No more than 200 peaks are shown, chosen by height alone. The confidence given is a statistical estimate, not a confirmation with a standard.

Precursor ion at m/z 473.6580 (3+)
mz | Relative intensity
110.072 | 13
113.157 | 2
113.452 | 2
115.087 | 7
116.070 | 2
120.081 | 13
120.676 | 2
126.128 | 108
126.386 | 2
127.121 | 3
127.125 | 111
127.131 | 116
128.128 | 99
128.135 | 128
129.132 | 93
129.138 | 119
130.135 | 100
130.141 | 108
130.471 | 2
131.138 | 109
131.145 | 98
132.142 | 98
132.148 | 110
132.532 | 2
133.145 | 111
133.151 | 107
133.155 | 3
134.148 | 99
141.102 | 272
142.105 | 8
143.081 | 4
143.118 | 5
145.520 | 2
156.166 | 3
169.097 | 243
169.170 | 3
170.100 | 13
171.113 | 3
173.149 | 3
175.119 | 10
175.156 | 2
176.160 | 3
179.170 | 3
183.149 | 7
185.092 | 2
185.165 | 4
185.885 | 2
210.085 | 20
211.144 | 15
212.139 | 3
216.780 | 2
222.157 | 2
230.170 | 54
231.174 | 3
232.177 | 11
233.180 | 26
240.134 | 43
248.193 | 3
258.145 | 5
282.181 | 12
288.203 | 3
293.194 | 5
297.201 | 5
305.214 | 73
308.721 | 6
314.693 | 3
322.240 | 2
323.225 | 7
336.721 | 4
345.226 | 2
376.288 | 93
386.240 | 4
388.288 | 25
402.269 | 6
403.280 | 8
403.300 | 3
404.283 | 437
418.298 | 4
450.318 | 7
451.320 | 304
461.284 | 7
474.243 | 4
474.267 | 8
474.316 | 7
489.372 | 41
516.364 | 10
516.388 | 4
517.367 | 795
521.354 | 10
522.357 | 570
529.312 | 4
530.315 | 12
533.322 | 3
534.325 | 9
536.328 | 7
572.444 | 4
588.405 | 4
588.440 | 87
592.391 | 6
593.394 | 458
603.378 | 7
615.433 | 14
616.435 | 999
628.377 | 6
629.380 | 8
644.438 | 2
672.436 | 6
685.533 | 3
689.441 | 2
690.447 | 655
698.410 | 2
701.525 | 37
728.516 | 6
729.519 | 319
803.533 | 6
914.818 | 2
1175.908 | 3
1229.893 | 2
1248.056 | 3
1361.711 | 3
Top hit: (tmtpro)-VIVLPAAK(tmtpro)
Probability correct: 0.99
Formula: C55[13C]14H121N11[15N]4O15
Error: +0.3 ppm
Organism: Python bivittatus
Precursor neutral mass: 1417.952 Da
Order taken from the database: none
Ion assignments: y1 (451.320) | y2 (522.357) | y3 (593.394) | y3²⁺ (297.201) | y4 (690.447) | y5 (803.533) | y5²⁺ (402.269) | b1 (404.283) | b2 (517.367) | b3 (616.435) | b4 (729.519) | y4-H2O (672.436) | a1 (376.288) | a2 (489.372) | a3 (588.440) | a4 (701.525) | internal AA-CO (115.087) | internal PA-CO (141.102) | internal AA (143.081) | internal PA (169.097) | internal LP-CO (183.149) | internal LP (211.144) | internal PAA (240.134) | internal LPA (282.181) | whole tag (305.214) | tag reporter (126.128) | tag reporter (127.121) | tag reporter (127.125) | tag reporter (127.131) | tag reporter (128.128) | tag reporter (128.135) | tag reporter (129.132) | tag reporter (129.138) | tag reporter (130.135) | tag reporter (130.141) | tag reporter (131.138) | tag reporter (131.145) | tag reporter (132.142) | tag reporter (132.148) | tag reporter (133.145) | tag reporter (133.151) | tag reporter (133.155) | tag reporter (134.148) | internal PA-CO+i (142.105) | internal PA+i (170.100)

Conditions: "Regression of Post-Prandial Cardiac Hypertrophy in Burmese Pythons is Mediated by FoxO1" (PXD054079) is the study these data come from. Organism: Python bivittatus. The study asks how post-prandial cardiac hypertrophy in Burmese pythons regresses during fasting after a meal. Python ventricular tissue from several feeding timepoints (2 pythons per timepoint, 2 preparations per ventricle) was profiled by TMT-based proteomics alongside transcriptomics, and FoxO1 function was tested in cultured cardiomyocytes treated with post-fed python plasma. The peptides come from proteins digested with trypsin. What were the spectra measured on? Q Exactive HF-X. Note that fragments of known charge are reported as if singly charged.